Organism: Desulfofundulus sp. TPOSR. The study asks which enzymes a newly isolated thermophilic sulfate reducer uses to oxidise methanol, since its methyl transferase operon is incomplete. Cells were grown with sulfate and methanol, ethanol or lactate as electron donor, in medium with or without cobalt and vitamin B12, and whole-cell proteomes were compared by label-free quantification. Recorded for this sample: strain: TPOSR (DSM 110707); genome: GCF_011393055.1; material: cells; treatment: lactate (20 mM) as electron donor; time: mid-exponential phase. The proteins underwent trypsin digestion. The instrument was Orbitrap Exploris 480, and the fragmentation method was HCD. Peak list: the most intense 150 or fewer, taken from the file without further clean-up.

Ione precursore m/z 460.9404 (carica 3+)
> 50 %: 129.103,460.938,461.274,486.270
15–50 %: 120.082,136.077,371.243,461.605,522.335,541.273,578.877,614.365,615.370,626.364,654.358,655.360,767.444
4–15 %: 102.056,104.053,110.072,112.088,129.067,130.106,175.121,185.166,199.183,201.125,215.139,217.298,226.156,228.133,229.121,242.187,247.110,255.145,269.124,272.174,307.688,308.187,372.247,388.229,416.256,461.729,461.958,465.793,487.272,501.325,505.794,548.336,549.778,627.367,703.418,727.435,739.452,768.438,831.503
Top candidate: ERPASLLKDVPR
Probability: 99%
Modifications: none | Elemental formula: C60H105N19O18 | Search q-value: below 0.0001 | Observed mass: 1379.799 Da | Residues the ladder does not order: E1-R2, P3-S5
Annotation:
102.056,a1
112.088,immonium R-NH3
175.121,y1
201.125,SL internal
242.187,LK internal
255.145,y2-NH3
269.124,b2-NH3
272.174,y2
307.688,y5^2+
308.187,y5^2+ 13C
371.243,y3
372.247,y3 13C
460.938,precursor^3+
486.270,y4
487.272,y4 13C
505.794,b9^2+
541.273,b5
548.336,y10^2+
614.365,y5
615.370,y5 13C
626.364,a6
627.367,a6 13C
654.358,b6
655.360,b6 13C
739.452,a7
767.444,b7